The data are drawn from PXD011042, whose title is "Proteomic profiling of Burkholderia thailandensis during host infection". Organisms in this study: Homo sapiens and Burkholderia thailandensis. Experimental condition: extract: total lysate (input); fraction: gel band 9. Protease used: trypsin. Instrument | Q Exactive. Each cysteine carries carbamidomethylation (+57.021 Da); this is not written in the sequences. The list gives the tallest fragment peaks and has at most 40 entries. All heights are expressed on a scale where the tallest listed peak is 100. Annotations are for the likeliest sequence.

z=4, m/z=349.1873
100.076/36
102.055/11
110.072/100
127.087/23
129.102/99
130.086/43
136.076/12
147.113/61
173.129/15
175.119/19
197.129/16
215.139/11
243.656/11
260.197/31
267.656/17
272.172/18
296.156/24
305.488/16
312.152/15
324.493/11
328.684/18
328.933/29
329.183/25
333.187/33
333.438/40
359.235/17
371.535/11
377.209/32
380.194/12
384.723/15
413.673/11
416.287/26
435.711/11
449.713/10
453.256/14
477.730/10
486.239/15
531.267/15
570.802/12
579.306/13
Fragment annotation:
147.113,y1 +K
260.197,y2 +I
416.287,y4 +GV
384.723,y7++ +TNH
453.256,y8++ +H
129.102,y1-H2O
130.086,y1-NH3
333.187,precursor-CH4SO++++
380.194,internal ELH
102.055,imm(E)
110.072,imm(H)
333.438,precursor-CH4SO++++ iso1
Peptide call: M(ox)VELHTNHGVIK (0.90)
Chemical formula: C60H100N18O18S
Monoisotopic mass: 1392.7184 Da
Share of listed intensity explained: 51%
Bonds covered: 5 of 11
Protein: Peptidyl-prolyl cis-trans isomerase (C7S16_1276, A0AAW9CYJ9)
Position in protein: 1-12
Organism: Burkholderia thailandensis
Precursor neutral mass: 1392.720 Da
Residues whose order the peaks leave open: M1-L4, T6-H8, G9-V10